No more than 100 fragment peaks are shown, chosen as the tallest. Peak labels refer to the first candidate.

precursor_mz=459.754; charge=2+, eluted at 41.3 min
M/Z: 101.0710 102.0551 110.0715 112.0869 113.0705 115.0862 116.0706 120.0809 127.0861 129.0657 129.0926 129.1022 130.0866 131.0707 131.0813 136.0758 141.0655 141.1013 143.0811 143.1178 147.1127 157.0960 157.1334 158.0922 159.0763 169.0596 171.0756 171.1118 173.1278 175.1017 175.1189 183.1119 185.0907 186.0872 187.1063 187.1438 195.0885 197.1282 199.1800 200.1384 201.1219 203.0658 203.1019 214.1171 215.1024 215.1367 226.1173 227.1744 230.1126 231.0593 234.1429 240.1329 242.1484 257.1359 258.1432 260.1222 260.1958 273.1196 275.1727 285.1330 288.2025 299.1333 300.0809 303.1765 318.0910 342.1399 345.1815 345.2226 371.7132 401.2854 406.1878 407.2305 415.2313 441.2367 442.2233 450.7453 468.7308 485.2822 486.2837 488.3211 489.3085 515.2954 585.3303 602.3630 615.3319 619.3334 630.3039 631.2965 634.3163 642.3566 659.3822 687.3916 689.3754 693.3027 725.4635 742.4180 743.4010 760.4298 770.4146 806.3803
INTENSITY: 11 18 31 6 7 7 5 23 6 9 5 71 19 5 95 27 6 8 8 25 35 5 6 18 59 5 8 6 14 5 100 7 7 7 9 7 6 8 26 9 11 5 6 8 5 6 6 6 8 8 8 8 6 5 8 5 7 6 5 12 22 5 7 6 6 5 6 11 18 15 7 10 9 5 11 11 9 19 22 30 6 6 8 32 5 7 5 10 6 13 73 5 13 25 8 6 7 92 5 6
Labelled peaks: 175.1189 = y1 +R, 288.2025 = y2 +L, 401.2854 = y3 +L, 488.3211 = y4 +S, 602.3630 = y5 +N, 659.3822 = y6 +G, 760.4298 = y7 +T, 159.0763 = b2 +SA, 260.1222 = b3 +T, 631.2965 = b7, 158.0922 = y1-NH3, 585.3303 = y5-NH3, 642.3566 = y6-NH3, 742.4180 = y7-H2O, 743.4010 = y7-NH3, 371.7132 = y7-H2O^2+, 407.2305 = y8-H2O^2+, 141.0655 = b2-H2O, 299.1333 = b4-H2O, 131.0813 = a2, 450.7453 = precursor-H2O^2+, 173.1278 = int. SL-CO, 183.1119 = int. SL-H2O, 199.1800 = int. LL-CO, 201.1219 = int. SL, 227.1744 = int. LL, 230.1126 = int. ATG, 273.1196 = int. TGN, 112.0869 = R-NH3 immonium
Putative peptide: SATGNSLLR
Confidence: uncertain, 50%
Runners-up: SATGNSILR (uncertain, 50%)
Leucine and isoleucine cannot be told apart here.

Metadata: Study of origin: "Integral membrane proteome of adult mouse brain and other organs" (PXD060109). The material is from Mus musculus. Recorded for this sample: genotype: wild type; material: lung; extract: integral membrane fraction (carbonate-extracted); time: adult. The enzyme used for digestion was trypsin.